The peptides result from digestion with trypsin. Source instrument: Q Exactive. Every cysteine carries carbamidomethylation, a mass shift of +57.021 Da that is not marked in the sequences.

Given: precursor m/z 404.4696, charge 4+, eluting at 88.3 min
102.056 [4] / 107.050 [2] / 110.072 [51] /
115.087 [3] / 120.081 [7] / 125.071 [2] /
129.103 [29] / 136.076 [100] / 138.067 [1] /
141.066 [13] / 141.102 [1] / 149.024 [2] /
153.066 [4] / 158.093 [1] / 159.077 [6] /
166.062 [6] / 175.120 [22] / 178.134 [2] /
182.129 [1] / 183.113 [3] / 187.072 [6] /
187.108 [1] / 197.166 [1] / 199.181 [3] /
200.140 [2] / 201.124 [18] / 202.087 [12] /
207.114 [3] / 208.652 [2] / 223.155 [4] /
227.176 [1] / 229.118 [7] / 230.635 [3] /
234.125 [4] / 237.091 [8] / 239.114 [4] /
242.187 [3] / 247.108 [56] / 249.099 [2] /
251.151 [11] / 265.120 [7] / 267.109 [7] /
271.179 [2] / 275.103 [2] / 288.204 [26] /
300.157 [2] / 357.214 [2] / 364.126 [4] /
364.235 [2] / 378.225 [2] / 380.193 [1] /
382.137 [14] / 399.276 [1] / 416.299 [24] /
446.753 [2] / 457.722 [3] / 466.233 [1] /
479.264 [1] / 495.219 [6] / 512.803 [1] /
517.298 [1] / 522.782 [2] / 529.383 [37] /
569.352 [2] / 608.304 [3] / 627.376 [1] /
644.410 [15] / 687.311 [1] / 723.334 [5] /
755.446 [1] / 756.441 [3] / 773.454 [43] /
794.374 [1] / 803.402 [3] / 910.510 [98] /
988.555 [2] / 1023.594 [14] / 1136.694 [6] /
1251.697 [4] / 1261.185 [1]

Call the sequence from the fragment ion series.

The precursor's neutral mass is 1613.849 Da, given m/z 404.4696 and charge 4+.

We read the y series from the C-terminus, starting from water plus a proton (19.018):
y1 175.120: +156.102 = R
y2 288.204: +113.084 = L/I
y3 416.299: +128.095 = K
y4 529.383: +113.084 = L/I
y5 644.410: +115.027 = D
y6 773.454: +129.044 = E
y7 910.510: +137.056 = H
y8 1023.594: +113.084 = L/I
y9 1136.694: +113.100 = L/I
Delta (MH+ - last y): 478.16 = an open gap

These singly charged ions give only part of the sequence: (478.16 Da)LLHEDLKLR. L = Leu or Ile.

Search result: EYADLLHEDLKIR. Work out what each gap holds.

Gap 478.16 -> EYAD (478.170)
Peptide mass: 1613.841 Da (calculated).

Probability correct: 99%
Labelled peaks:
* 175.120 = y1 +R
* 288.204 = y2 +I
* 416.299 = y3 +K
* 208.652 = y3²⁺
* 529.383 = y4 +L
* 644.410 = y5 +D
* 773.454 = y6 +E
* 910.510 = y7 +H
* 1023.594 = y8 +L
* 1136.694 = y9 +L
* 1251.697 = y10 +D
* 158.093 = y1-NH3
* 271.179 = y2-NH3
* 399.276 = y3-NH3
* 200.140 = y3-NH3²⁺
* 627.376 = y5-NH3
* 755.446 = y6-H2O
* 378.225 = y6-H2O²⁺
* 446.753 = y7-H2O²⁺
* 275.103 = b2-H2O
* 102.056 = a1
* 265.120 = a2
* 159.077 = internal AD-CO
* 187.072 = internal AD
* 199.181 = internal LL-CO
* 201.124 = internal DL-CO
* 223.155 = internal LH-CO
* 227.176 = internal LL
* 229.118 = internal DL
* 239.114 = internal HE-CO
* 242.187 = internal LK
* 249.099 = internal HE-H2O
* 251.151 = internal LH
* 267.109 = internal HE
* 300.157 = internal ADL
* 357.214 = internal DLK
* 364.126 = internal HED-H2O
* 364.235 = internal LLH
* 380.193 = internal LHE
* 382.137 = internal HED
* 479.264 = internal DLLH
* 495.219 = internal LHED
* 110.072 = Imm-H
* 136.076 = Imm-Y